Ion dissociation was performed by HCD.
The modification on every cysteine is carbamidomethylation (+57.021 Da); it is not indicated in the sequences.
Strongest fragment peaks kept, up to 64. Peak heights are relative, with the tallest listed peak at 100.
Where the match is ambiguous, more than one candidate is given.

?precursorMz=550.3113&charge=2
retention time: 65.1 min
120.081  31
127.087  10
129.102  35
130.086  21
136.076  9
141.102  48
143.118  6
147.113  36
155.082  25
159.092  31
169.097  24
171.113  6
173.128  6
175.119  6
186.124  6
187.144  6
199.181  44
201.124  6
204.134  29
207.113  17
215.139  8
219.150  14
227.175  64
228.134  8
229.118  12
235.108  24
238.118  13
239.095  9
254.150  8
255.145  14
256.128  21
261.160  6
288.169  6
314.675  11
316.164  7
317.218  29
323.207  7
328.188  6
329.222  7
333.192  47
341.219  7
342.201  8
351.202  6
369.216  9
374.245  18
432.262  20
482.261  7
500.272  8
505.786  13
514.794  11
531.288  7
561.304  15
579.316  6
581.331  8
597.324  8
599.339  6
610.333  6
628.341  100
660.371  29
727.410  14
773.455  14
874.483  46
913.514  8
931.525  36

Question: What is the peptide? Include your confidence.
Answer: APGTIVEVWK, 0.99

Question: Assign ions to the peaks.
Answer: 129.102 is y1-H2O, 130.086 is y1-NH3, 141.102 is a2, 147.113 is y1, 159.092 is W immonium, 169.097 is b2, 238.118 is int PGT-H2O, 256.128 is int PGT, 316.164 is y2-NH3, 328.188 is int VEV, 333.192 is y2, 342.201 is int IVE, 369.216 is int PGTI, 432.262 is y3, 505.786 is y9-H2O²⁺, 514.794 is y9²⁺, 561.304 is y4, 597.324 is int PGTIVE, 660.371 is y5, 773.455 is y6, 913.514 is y8-H2O, 931.525 is y8

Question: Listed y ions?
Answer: y1, y2, y3, y4, y5, y6, y8 and y9.

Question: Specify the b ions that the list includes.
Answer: b2.

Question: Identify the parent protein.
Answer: Beta-hexosaminidase subunit beta (HEXB, P07686), residues 416 to 425.